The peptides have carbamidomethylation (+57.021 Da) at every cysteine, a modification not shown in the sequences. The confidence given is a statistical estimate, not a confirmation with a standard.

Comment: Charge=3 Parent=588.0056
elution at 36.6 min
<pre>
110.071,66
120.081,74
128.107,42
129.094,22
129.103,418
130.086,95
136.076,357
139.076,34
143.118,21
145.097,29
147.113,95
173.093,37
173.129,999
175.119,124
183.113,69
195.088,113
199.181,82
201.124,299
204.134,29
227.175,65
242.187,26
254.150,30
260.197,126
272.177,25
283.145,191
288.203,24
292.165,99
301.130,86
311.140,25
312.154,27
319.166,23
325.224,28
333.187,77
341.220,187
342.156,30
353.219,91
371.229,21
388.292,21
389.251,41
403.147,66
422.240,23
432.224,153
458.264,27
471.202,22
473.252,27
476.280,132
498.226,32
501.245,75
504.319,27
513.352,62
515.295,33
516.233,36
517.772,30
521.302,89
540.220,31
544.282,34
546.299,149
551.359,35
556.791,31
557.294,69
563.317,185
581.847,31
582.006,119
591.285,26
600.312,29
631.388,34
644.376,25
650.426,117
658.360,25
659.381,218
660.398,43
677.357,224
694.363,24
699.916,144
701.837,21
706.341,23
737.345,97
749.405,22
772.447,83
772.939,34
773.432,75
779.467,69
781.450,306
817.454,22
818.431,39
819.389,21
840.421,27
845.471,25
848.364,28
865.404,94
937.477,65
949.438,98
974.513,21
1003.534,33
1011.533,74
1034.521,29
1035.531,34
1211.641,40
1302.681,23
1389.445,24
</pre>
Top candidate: SIYHVRNIEVYKLK
P(correct): 0.99
Modifications: none | Monoisotopic mass: 1760.9937 Da | Explained intensity: 50% | Backbone bonds with an ion: 10 of 13 | Taxon: Homo sapiens | Neutral mass: 1760.995 Da | Order not shown by the fragments: S1-I2, R6-I8
Fragment annotation: y1 147.113; y2 260.197; y3 388.292; y4 551.359; y5 650.426; y6 779.467; y9++ 581.847; y10++ 631.388; y11++ 699.916; y12++ 781.450; y12+++ 521.302; b2 201.124; b4 501.245; b5 600.312; b9++ 556.791; b10 1211.641; y1-H2O 129.103; y1-NH3 130.086; y2-H2O 242.187; y12-H2O++ 772.447; y12-NH3++ 772.939; b2-H2O 183.113; a2 173.129; a4 473.252; precursor-H2O+++ 582.006; int YK 292.165; int YH 301.130; int VYKL 504.319; imm(H) 110.071; imm(Y) 136.076

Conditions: The sample comes from Homo sapiens. The proteins had been digested by trypsin. Fragmentation was done with HCD.